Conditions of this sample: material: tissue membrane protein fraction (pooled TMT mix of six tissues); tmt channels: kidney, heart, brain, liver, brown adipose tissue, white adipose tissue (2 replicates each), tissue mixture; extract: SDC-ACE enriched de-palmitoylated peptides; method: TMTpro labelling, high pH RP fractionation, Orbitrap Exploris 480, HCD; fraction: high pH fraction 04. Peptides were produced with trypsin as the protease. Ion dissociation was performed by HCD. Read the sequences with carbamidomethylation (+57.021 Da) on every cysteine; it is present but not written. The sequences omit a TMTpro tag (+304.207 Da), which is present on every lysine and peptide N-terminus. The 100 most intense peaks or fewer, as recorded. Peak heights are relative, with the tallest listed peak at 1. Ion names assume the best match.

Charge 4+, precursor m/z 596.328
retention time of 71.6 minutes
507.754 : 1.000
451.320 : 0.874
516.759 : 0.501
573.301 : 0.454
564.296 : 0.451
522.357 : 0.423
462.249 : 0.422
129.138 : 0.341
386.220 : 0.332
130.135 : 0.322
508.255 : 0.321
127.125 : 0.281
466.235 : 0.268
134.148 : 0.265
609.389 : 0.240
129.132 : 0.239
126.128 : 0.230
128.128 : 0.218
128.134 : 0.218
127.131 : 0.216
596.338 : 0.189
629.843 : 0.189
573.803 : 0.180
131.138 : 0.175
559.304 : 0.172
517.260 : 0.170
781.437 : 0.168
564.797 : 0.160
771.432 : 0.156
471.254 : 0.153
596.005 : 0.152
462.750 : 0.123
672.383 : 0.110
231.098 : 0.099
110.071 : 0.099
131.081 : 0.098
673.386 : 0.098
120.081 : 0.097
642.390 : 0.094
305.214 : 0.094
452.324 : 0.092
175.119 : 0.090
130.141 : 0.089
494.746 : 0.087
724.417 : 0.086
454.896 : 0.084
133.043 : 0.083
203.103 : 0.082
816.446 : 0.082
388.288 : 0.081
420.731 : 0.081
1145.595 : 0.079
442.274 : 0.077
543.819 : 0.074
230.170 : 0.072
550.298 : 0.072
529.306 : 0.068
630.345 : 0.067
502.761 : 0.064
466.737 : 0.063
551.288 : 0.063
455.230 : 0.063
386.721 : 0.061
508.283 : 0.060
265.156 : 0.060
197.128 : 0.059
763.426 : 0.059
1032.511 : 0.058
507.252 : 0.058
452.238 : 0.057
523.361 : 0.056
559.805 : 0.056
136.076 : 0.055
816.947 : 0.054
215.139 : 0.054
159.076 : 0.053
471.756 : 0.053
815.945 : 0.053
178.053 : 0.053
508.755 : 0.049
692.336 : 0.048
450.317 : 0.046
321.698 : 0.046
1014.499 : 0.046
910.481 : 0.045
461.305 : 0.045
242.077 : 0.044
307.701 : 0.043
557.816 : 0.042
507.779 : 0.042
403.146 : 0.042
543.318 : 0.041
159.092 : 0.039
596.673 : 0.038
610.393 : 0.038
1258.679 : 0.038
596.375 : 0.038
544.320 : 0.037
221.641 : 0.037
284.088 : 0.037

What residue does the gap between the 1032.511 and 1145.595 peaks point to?
Delta = 113.084; match: leucine or isoleucine (L/I) (residue mass 113.084).

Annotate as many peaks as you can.
507.754 b6-H2O 2+ | 451.320 y1 | 516.759 b6 2+ | 573.301 b7 2+ | 564.296 b7-H2O 2+ | 522.357 y2 | 129.138 tag reporter | 386.220 b4 2+ | 130.135 tag reporter | 508.255 b6-H2O 2+ 13C | 127.125 tag reporter | 466.235 b5 2+ | 134.148 tag reporter | 609.389 y3 | 129.132 tag reporter | 126.128 tag reporter | 128.128 tag reporter | 128.134 tag reporter | 127.131 tag reporter | 629.843 b8 2+ | 573.803 b7 2+ 13C | 131.138 tag reporter | 517.260 b6 2+ 13C | 781.437 y5 | 564.797 b7-H2O 2+ 13C | 771.432 b4 | 231.098 int(TE) | 110.071 Imm-H | 131.081 int(SA-CO) | 642.390 b3 | 305.214 cleaved tag | 452.324 y1 13C | 130.141 tag reporter | 724.417 y4 | 133.043 Imm-C(cam) | 203.103 int(TE-CO) | 1145.595 b7 | 442.274 b1 | 529.306 b2 | 630.345 b8 2+ 13C | 466.737 b5 2+ 13C | 386.721 b4 2+ 13C | 265.156 b2 2+ | 197.128 int(TL-H2O) | 763.426 y5-H2O | 1032.511 b6 | 523.361 y2 13C | 215.139 int(TL) | 159.076 int(SA) | 508.755 b6-H2O 2+ 13C2 | 321.698 b3 2+ | 1014.499 b6-H2O | 910.481 y6 | 403.146 int(TEGD) | 610.393 y3 13C | 1258.679 b8 | 221.641 b1 2+

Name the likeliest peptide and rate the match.
HSLECTLILTEGDSAK [0.99]

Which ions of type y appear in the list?
y1, y2, y3, y4, y5 and y6.

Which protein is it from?
DNA topoisomerase 2-beta (Top2b, Q64511, Mus musculus), residues 460 to 475.

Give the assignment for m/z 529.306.
The signal at m/z 529.306 corresponds to b2, namely the first 2 residues (HS), charge 1+.

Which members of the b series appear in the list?
b1, b2, b3, b4, b5, b6, b7 and b8.